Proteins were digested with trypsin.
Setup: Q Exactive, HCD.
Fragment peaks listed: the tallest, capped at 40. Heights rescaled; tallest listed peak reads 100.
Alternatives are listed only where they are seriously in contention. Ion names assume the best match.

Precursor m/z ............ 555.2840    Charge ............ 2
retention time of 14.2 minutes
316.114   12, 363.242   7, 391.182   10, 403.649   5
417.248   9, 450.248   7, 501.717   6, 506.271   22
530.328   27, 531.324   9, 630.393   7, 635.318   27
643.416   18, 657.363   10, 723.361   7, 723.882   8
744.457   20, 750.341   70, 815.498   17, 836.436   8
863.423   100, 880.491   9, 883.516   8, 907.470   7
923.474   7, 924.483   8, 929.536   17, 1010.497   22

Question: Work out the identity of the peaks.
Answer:
y7+: 863.423
y6+: 750.341
y5+: 635.318
y4+: 506.271
y8+: 1010.497
int DEA: 316.114

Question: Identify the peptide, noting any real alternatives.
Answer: VFIDEAYPR
Confidence in the match: 99%
Alternative assignments: none

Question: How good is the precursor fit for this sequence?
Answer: Since the calculated m/z is 555.2849, the error works out to -1.7 ppm.

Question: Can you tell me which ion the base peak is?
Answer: The peak at m/z 863.423 comes from y7+, that is, the last 7 residues (IDEAYPR), charge 1+.

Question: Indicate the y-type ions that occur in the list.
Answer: y4, y5, y6, y7 and y8.

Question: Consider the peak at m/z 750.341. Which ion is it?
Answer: The annotation at m/z 750.341 is y6+, which stands for the last 6 residues (DEAYPR), charge 1+.